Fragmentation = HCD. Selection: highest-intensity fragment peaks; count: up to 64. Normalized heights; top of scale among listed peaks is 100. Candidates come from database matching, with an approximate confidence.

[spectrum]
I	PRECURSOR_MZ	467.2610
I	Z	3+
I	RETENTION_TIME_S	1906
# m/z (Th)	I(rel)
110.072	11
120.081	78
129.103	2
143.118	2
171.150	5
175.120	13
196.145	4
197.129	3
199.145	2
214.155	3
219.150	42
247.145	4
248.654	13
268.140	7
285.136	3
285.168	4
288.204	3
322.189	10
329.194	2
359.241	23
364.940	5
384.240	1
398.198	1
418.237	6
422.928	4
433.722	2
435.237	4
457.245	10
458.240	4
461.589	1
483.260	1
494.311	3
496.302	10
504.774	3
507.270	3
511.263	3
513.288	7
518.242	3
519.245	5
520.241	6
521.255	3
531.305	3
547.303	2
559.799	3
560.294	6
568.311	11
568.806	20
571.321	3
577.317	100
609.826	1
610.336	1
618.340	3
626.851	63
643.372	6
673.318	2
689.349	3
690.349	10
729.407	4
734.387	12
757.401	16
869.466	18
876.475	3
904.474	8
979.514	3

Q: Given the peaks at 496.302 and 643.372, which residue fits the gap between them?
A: Gap: 147.070 | Match: phenylalanine (F) | Residue mass: 147.068

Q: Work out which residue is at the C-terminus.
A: Arginine, symbol R.

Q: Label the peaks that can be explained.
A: 110.072 -> H immonium; 120.081 -> F immonium; 175.120 -> y1; 219.150 -> a2; 247.145 -> b2; 248.654 -> y4^2; 285.136 -> FH internal; 285.168 -> QR internal; 288.204 -> y2; 322.189 -> y5^2; 359.241 -> y3; 384.240 -> VQR internal; 418.237 -> y10^3; 435.237 -> y7^2; 461.589 -> precursor-17^3; 496.302 -> y4; 504.774 -> y8-17^2; 511.263 -> QRPE internal; 513.288 -> y8^2; 531.305 -> b4; 568.311 -> y9-18^2; 568.806 -> y9-17^2; 577.317 -> y9^2; 618.340 -> y10-17^2; 626.851 -> y10^2; 643.372 -> y5; 729.407 -> a6; 757.401 -> b6; 869.466 -> y7; 876.475 -> a7; 904.474 -> b7

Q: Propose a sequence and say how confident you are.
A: FVQRPEFHALR
Posterior probability: 0.99